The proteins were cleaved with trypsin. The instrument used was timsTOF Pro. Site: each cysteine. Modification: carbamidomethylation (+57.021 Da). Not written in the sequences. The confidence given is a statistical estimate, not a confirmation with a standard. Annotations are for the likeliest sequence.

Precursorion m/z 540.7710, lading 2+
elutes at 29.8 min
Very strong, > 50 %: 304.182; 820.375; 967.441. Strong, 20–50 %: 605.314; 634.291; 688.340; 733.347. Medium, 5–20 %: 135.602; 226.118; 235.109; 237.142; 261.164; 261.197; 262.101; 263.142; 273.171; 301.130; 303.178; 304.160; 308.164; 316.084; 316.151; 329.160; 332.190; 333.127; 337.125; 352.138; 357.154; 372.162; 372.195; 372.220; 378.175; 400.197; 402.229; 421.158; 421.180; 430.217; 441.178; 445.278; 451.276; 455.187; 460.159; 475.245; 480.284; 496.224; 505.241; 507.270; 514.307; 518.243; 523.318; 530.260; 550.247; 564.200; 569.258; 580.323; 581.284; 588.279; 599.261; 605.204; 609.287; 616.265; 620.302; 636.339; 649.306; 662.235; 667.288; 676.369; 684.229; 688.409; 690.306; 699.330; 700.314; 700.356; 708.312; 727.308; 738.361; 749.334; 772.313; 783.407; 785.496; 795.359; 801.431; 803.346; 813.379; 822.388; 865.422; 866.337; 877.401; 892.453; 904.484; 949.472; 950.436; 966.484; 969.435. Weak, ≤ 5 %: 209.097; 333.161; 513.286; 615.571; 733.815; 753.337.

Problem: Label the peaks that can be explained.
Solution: 303.178 [y2], 505.241 [y4], 634.291 [y5], 733.347 [y6], 820.375 [y7], 967.441 [y8], 261.164 [b2], 400.197 [y3-18], 616.265 [y5-18], 803.346 [y7-17], 950.436 [y8-17], 316.151 [int. SVE]

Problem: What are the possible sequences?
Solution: IFSVESDQR (almost certain)

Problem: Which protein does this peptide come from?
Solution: Ig-like domain-containing protein (A0A8D0A392, Sander lucioperca), residues 77 to 85.

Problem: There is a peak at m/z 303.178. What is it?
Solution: The ion y2 accounts for m/z 303.178: the last 2 residues (QR), charge 1+.